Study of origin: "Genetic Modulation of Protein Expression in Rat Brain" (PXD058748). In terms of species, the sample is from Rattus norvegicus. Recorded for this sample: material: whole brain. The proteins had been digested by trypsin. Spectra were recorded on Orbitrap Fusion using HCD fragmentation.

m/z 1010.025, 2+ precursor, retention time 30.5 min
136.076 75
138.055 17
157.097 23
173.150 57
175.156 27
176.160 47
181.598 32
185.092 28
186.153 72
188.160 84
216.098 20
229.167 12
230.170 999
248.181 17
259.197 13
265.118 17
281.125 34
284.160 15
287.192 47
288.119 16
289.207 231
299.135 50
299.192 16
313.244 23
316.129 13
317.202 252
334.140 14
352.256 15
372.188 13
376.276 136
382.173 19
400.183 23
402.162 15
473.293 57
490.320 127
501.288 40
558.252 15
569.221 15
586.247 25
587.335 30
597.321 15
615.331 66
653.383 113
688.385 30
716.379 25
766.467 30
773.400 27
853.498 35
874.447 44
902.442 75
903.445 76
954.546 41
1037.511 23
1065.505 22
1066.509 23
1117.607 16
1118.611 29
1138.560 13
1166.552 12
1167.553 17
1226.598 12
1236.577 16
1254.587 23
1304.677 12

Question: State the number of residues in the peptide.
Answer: The peptide has 14 residues.

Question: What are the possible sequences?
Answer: {"[+229.1629]-SPSNTGEYTSLYNK[+229.1629]": "99%"}

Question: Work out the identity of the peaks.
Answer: 136.08 = immonium Y, 230.17 = cleaved tag, 281.13 = int(PSN-H2O), 288.12 = int(TGE), 289.21 = a1, 299.14 = int(PSN), 317.20 = b1, 376.28 = y1, 400.18 = int(PSNT), 402.16 = int(NTGE), 473.29 = a3, 490.32 = y2, 501.29 = b3, 586.25 = int(PSNTGE), 587.34 = a4, 597.32 = b4-H2O, 615.33 = b4, 653.38 = y3, 688.39 = a5, 716.38 = b5, 766.47 = y4, 773.40 = b6, 853.50 = y5, 874.45 = a7, 902.44 = b7, 903.45 = b7 isotope, 954.55 = y6, 1037.51 = a8, 1065.51 = b8, 1066.51 = b8 isotope, 1117.61 = y7, 1138.56 = a9, 1166.55 = b9, 1167.55 = b9 isotope

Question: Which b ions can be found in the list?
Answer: b1, b3, b4, b5, b6, b7, b8 and b9.

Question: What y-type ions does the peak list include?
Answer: y1, y2, y3, y4, y5, y6 and y7.

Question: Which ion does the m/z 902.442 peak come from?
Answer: m/z 902.442 is labelled b7, which refers to the first 7 residues (SPSNTGE), charge 1+.

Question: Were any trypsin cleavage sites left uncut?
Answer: None were missed.